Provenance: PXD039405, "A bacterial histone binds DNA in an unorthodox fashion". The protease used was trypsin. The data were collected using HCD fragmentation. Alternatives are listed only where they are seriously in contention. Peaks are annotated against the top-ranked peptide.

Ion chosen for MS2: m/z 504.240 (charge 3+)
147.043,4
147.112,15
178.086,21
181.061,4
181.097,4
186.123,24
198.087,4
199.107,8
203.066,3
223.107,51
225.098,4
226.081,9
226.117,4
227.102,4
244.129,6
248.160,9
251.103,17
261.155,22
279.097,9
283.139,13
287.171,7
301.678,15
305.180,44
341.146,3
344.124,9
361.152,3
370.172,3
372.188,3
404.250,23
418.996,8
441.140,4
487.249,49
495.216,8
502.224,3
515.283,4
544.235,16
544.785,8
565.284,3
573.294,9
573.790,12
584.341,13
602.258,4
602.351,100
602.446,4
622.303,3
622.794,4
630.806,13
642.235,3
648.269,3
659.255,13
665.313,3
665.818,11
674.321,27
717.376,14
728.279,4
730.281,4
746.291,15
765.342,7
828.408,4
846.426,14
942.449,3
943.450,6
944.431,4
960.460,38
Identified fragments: 147.112 = y1, 248.160 = y2, 305.180 = y3, 404.250 = y4, 602.351 = y6, 301.678 = y6++, 717.376 = y7, 846.426 = y8, 960.460 = y9, 544.785 = y10++, 573.294 = y11++, 630.806 = y12++, 674.321 = y13++, 251.103 = b2, 287.171 = y3-H2O, 584.341 = y6-H2O, 828.408 = y8-H2O, 942.449 = y9-H2O, 665.313 = y13-H2O++, 223.107 = a2, 181.097 = internal PT-H2O, 186.123 = internal GK, 199.107 = internal PT, 203.066 = internal SN[Deamidated], 372.188 = internal KNE
Top candidate: YSN[Deamidated]GKNEDPTVGTK
How sure: 98%
Competing matches: none
Formula: C63H99N17O26
Monoisotopic mass: 1509.6947 Da
Explained intensity: 60%
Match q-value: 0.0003
Protein match: Major outer membrane protein (Bd0427, Q6MQN4)
Organism: Bdellovibrio bacteriovorus
Measured neutral mass: 1509.698 Da
Stretches of unproven order: P9-T10